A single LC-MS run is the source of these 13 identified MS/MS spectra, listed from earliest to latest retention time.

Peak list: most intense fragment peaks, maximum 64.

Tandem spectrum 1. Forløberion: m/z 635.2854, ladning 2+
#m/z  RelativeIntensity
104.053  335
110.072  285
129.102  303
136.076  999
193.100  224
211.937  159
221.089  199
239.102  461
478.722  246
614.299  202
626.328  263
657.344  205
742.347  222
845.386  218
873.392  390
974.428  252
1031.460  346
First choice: NRGASQAGMTGYG (prob. 90%)
Peak labels:
104.053 → imm M
136.076 → imm Y
221.089 → y2-18
239.102 → y2
478.722 → b10-18^2+
614.299 → b6
742.347 → b8
873.392 → b9
974.428 → b10
1031.460 → b11

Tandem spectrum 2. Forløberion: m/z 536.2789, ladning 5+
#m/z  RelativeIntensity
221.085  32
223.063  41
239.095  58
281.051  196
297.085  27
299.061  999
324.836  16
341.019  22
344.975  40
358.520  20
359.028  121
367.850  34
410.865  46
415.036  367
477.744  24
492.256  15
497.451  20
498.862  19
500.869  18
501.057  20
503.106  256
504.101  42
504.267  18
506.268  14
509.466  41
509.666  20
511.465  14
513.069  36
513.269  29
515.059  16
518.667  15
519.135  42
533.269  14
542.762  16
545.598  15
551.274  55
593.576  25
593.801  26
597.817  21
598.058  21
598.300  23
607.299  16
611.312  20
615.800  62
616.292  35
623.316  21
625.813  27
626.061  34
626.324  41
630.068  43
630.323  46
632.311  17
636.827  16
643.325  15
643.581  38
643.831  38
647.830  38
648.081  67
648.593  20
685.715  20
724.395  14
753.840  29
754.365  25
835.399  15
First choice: RRRGETESEEFEKLKQKQQEAA (prob. 90%)
Peak labels:
324.836 → b8^3+
367.850 → b9^3+
410.865 → b10^3+
477.744 → b8-18^2+
542.762 → b9-17^2+
545.598 → b13^3+
551.274 → b9^2+
598.300 → y15^3+
724.395 → y12^2+
753.840 → b12^2+

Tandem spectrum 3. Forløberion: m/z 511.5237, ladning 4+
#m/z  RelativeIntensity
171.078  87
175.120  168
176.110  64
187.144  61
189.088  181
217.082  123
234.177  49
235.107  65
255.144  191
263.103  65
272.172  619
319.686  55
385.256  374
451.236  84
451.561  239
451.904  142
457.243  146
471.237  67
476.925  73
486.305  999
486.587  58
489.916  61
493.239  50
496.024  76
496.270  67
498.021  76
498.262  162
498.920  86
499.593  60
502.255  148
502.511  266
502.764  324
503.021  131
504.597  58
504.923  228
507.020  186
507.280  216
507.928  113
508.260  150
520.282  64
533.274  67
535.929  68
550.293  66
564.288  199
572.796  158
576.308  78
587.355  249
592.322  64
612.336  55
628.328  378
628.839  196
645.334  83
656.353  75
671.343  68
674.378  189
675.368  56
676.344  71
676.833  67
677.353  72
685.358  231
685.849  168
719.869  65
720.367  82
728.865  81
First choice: SESVRRPWEKNSTTLPR (prob. 99%)
Peak labels:
175.120 → y1
189.088 → a2
217.082 → b2
255.144 → y2-17
272.172 → y2
385.256 → y3
457.243 → b11^3+
486.305 → y4
507.020 → p-18^4+
564.288 → b9^2+
587.355 → y5
628.328 → b10^2+
674.378 → y6
676.344 → b11-18^2+
676.833 → b11-17^2+
685.358 → b11^2+
719.869 → b12-18^2+
720.367 → b12-17^2+
728.865 → b12^2+

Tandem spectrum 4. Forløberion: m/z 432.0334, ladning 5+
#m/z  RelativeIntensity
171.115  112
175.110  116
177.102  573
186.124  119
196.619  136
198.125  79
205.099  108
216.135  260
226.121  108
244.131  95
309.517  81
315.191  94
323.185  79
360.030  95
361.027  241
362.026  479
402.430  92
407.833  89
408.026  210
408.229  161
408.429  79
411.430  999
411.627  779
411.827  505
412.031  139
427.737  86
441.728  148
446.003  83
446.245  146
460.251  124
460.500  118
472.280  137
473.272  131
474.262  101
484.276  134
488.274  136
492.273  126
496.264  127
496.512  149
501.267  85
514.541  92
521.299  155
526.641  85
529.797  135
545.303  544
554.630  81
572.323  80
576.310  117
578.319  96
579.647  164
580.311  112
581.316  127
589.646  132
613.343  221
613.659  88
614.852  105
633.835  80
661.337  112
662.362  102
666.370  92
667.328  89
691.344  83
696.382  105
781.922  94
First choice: SKGFGGKYGIDKDKVDKSAVG (prob. 90%)
Peak labels:
175.110 → y2
198.125 → b2-18
216.135 → b2
441.728 → b9^2+
576.310 → y6
579.647 → y17^3+
581.316 → y11^2+
661.337 → b19^3+
662.362 → b7
666.370 → y13^2+
781.922 → b15-18^2+

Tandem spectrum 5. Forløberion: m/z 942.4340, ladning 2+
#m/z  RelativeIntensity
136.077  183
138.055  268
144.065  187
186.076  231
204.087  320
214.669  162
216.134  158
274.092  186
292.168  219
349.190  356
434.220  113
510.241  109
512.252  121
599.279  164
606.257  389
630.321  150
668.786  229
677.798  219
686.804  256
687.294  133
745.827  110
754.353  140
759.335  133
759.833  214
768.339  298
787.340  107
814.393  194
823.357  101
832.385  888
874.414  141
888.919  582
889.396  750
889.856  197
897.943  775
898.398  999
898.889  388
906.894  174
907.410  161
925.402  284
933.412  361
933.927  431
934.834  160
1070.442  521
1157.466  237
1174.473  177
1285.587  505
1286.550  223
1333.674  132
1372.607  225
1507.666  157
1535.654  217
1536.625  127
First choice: YNRGDSTFESKSYKMA (prob. 99%)
Peak labels:
136.077 → imm Y
216.134 → internal SK
349.190 → y3
434.220 → b3
512.252 → y4
599.279 → y5
606.257 → b5
677.798 → b12-18^2+
686.804 → b12^2+
759.335 → b13-18^2+
759.833 → b13-17^2+
768.339 → b13^2+
814.393 → y7
832.385 → b14^2+
888.919 → b15-18^2+
889.396 → b15-17^2+
933.412 → p-18^2+
933.927 → p-17^2+
1070.442 → b9
1157.466 → b10
1285.587 → b11
1372.607 → b12
1507.666 → a13
1535.654 → b13

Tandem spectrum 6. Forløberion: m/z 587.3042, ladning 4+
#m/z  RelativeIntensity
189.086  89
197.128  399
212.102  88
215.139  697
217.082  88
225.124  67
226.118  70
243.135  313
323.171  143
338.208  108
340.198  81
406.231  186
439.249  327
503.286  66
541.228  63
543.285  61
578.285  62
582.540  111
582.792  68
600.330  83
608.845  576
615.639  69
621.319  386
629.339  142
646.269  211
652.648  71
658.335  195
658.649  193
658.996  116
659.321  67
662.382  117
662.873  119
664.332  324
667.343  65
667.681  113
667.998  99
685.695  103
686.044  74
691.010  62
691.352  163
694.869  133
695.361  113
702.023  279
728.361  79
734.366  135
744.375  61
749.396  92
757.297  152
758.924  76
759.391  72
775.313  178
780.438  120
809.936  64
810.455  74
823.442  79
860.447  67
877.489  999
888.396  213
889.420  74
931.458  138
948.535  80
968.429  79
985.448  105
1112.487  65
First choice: EILESEEKGDPNKPSGFRSVK (prob. 99%)
Peak labels:
189.086 → internal ES-28
212.102 → internal PN
215.139 → a2
217.082 → internal ES
225.124 → b2-18
243.135 → b2
338.208 → b3-18
340.198 → internal PNK
406.231 → y11^3+
439.249 → y8^2+
600.330 → y11-17^2+
608.845 → y11^2+
621.319 → y17^3+
664.332 → y18^3+
694.869 → y13^2+
702.023 → y19^3+
758.924 → y14^2+
780.438 → y7
823.442 → y15^2+
877.489 → y8

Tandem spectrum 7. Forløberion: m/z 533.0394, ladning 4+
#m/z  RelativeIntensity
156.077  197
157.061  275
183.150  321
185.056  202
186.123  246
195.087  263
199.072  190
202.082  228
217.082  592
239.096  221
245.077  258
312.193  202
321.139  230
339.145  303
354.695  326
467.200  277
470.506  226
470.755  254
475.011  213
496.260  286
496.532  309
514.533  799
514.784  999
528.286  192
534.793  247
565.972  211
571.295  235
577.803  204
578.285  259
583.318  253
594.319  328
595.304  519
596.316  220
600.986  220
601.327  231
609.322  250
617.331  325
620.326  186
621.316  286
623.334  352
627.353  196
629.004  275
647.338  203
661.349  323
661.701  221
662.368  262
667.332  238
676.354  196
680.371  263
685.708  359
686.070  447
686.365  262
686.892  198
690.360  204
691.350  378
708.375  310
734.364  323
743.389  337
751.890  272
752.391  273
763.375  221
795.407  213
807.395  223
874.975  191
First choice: SNHQKISSGKSSPFKVSPLT (prob. 90%)
Peak labels:
185.056 → b2-17
202.082 → b2
312.193 → y3-18
339.145 → b3
354.695 → b6^2+
467.200 → b4
577.803 → b11^2+
595.304 → b5
621.316 → b12^2+
690.360 → b6-18
691.350 → b6-17
708.375 → b6
734.364 → b14-18^2+
743.389 → b14^2+
795.407 → b7

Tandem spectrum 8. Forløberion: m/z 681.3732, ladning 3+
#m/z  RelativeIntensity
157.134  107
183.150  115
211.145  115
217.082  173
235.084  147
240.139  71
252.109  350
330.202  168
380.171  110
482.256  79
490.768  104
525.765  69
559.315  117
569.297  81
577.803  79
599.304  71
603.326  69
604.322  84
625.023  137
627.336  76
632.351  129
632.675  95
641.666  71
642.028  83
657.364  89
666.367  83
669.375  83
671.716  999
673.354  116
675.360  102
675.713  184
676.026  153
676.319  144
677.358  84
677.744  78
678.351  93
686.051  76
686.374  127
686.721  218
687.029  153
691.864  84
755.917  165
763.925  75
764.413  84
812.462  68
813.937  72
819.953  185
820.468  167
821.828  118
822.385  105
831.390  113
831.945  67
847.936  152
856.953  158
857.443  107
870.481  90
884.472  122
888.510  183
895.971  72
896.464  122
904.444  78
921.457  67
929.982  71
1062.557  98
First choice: NHQKISSGKSSPFKVSPLT (prob. 90%)
Peak labels:
235.084 → b2-17
252.109 → b2
330.202 → y3
380.171 → b3
482.256 → b9-17^2+
490.768 → b9^2+
525.765 → b10-17^2+
577.803 → b11^2+
603.326 → b5-18
604.322 → b5-17
675.360 → p-18^3+
847.936 → b16-18^2+
856.953 → b16^2+
888.510 → y8
896.464 → b17-18^2+

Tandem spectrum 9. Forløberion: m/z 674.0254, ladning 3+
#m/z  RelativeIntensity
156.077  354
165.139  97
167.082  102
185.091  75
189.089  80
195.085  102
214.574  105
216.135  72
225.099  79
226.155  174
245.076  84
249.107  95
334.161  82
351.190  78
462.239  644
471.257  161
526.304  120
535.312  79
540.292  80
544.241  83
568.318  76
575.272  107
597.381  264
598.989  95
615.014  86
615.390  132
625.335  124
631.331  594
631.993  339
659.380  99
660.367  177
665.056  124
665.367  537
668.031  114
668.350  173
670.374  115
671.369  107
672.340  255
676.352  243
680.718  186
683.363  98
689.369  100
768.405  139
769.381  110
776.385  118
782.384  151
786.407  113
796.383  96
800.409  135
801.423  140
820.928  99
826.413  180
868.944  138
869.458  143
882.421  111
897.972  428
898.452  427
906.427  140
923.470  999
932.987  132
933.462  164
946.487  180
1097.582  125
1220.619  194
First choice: KPPFSDKPSIPAGRSLGEH (prob. 90%)
Peak labels:
156.077 → y1
226.155 → b2
462.239 → y9^2+
540.292 → b5-17
544.241 → internal PPFSD
668.031 → p-18^3+
668.350 → p-17^3+
672.340 → b6
826.413 → y8
897.972 → y17^2+
906.427 → y9-17
923.470 → y9
932.987 → b18^2+
946.487 → y18^2+
1097.582 → b10
1220.619 → y12

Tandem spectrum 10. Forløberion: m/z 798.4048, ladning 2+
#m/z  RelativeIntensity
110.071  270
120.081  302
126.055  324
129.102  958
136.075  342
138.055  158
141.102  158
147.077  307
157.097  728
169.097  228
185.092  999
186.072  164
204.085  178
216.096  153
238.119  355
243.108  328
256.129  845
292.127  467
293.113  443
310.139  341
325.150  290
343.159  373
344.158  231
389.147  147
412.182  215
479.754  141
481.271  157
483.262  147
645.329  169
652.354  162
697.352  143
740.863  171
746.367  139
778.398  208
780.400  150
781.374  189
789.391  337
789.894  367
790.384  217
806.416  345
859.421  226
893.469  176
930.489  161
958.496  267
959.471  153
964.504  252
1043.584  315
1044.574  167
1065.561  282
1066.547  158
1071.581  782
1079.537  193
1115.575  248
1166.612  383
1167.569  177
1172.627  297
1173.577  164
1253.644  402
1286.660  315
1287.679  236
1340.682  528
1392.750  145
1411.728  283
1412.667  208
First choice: SPASSTTARVITNQY (prob. 99%)
Peak labels:
136.075 → imm Y
141.102 → internal PA-28
157.097 → a2
169.097 → internal PA
185.092 → b2
216.096 → internal TN
238.119 → b3-18
243.108 → internal NQ
256.129 → b3
292.127 → y2-18
293.113 → y2-17
310.139 → y2
325.150 → b4-18
343.159 → b4
344.158 → internal TNQ
412.182 → b5-18
479.754 → b10^2+
697.352 → y13-18^2+
746.367 → y14-17^2+
789.391 → p-18^2+
789.894 → p-17^2+
859.421 → b9
893.469 → y7
958.496 → b10
964.504 → y8
1043.584 → a11
1065.561 → y9
1071.581 → b11
1166.612 → y10
1172.627 → b12
1253.644 → y11
1286.660 → b13
1340.682 → y12
1411.728 → y13

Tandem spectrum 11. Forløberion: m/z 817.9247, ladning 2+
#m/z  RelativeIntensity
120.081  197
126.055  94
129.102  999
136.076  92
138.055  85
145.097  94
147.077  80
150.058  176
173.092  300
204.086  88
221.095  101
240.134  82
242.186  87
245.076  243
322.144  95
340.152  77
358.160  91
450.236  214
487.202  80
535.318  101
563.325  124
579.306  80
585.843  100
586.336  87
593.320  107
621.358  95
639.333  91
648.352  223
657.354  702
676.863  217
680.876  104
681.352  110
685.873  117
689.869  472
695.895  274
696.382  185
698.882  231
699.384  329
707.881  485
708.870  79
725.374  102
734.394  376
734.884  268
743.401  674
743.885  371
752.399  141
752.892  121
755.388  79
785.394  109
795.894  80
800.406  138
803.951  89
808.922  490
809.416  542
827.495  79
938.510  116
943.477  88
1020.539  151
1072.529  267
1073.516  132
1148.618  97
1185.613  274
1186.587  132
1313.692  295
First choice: EDLEKTRAELKTAM (prob. 99%)
Peak labels:
145.097 → internal TA-28
150.058 → y1
173.092 → internal TA
221.095 → y2
242.186 → internal LK
245.076 → b2
322.144 → y3
340.152 → b3-18
358.160 → b3
450.236 → y4
487.202 → b4
563.325 → y5
593.320 → b10^2+
648.352 → b11-18^2+
657.354 → b11^2+
695.895 → y12^2+
698.882 → b12-18^2+
699.384 → b12-18^2+ isotope
707.881 → b12^2+
734.394 → b13-18^2+
734.884 → b13-17^2+
743.401 → b13^2+
808.922 → p-18^2+
809.416 → p-17^2+
943.477 → b8
1020.539 → y9
1072.529 → b9
1185.613 → b10
1313.692 → b11

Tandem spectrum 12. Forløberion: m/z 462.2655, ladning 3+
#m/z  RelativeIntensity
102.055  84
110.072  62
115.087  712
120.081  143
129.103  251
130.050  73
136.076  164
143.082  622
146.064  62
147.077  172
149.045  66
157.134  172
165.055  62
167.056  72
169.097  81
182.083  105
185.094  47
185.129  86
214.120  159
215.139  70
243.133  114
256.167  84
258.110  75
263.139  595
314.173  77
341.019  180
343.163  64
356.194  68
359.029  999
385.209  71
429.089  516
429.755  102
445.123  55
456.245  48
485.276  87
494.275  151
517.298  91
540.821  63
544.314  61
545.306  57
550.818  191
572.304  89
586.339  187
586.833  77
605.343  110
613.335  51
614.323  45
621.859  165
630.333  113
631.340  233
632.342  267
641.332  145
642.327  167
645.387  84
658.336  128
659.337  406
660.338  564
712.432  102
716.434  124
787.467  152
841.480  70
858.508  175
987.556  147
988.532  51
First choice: AAAAIEAAAKKLEQ (prob. 99%)
Peak labels:
102.055 → imm E
115.087 → a2
130.050 → y1-17
143.082 → b2
147.077 → y1
214.120 → b3
256.167 → internal AAI
258.110 → y2-18
314.173 → internal AIE
343.163 → internal EAAA
385.209 → internal AAIE
429.755 → y8^2+
485.276 → y9-18^2+
494.275 → y9^2+
517.298 → y4
550.818 → y10^2+
586.339 → y11^2+
613.335 → y12-17^2+
621.859 → y12^2+
645.387 → y5
716.434 → y6
787.467 → y7
841.480 → y8-17
858.508 → y8
987.556 → y9

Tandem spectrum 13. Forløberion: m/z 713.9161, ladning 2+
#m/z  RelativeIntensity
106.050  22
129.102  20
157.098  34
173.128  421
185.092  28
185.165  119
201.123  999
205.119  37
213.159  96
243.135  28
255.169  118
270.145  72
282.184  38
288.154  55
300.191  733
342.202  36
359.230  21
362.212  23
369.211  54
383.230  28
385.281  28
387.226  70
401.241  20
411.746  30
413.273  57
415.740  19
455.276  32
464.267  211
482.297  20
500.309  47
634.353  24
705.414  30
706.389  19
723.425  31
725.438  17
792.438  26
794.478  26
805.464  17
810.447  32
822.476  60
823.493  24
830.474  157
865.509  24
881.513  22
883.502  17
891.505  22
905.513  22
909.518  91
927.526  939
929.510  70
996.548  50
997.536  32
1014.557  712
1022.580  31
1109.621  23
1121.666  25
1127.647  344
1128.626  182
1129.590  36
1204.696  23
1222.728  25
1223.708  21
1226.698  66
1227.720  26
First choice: SLVISPPVRTATVS (prob. 99%)
Peak labels:
106.050 → y1
157.098 → internal SP-28
173.128 → a2
185.092 → internal SP
185.165 → internal LV-28
201.123 → b2
205.119 → y2
213.159 → internal LV
282.184 → b3-18
288.154 → y3-18
300.191 → b3
385.281 → a4
413.273 → b4
415.740 → y8^2+
464.267 → y9^2+
482.297 → b5-18
500.309 → b5
634.353 → y6
830.474 → y8
909.518 → y9-18
927.526 → y9
996.548 → y10-18
997.536 → y10-17
1014.557 → y10
1109.621 → y11-18
1121.666 → b11
1127.647 → y11
1204.696 → b12-18
1222.728 → b12
1226.698 → y12

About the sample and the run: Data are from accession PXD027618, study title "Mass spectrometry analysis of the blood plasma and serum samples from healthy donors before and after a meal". The sample analysed here came from Homo sapiens. No enzymatic digestion preceded the measurement of these peptides. The instrument in this experiment was Q Exactive HF.